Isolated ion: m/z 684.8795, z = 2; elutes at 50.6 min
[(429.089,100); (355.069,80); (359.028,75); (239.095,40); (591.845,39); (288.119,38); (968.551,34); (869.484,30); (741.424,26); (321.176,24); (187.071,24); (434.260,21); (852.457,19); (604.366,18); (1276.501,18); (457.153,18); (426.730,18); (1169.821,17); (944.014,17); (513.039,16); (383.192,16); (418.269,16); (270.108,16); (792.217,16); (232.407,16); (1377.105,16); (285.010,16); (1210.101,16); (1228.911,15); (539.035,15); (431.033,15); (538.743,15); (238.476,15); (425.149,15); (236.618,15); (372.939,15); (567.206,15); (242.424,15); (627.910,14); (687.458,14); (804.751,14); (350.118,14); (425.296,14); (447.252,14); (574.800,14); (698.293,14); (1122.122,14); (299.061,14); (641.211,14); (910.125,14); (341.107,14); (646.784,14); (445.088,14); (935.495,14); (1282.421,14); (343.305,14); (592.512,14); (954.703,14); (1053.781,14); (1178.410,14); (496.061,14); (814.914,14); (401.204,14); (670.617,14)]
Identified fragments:
321.176 → y3
434.260 → y4
604.366 → y6
741.424 → y7
869.484 → y8
968.551 → y9
591.845 → y11++
187.071 → b2
288.119 → b3
401.204 → b4
935.495 → b9
852.457 → y8-NH3
426.730 → y8-NH3++
270.108 → b3-H2O
Ranked matches:
* GETLVQHAVISSK | 0.99
Modifications: none | Formula: C59H101N17O20 | Precursor error: +2.6 ppm | From protein: beta-ketoacyl-[acyl-carrier-protein] synthase III (CHLRE_04g216950v5, A0A2K3DTB8) | Residues: 90-102 | Species: Chlamydomonas reinhardtii | Measured neutral mass: 1367.744 Da

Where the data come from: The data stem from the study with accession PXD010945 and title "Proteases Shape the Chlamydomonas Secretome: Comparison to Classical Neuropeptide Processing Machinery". Species: Chlamydomonas reinhardtii. Soluble secretome of mating Chlamydomonas reinhardtii gametes (plus and minus mixed) was analysed to find proteases and cleaved extracellular matrix proteins such as pherophorins. Proteins were fractionated by SDS-PAGE gel slices and identified by LC-MS/MS. Runs are replicate secretome preparations without a comparison between conditions. Conditions of this sample: material: soluble secretome of mating gametes; extract: SDS-PAGE gel slice, tryptic digest. Enzyme: trypsin. Note that the instrument was Orbitrap Fusion.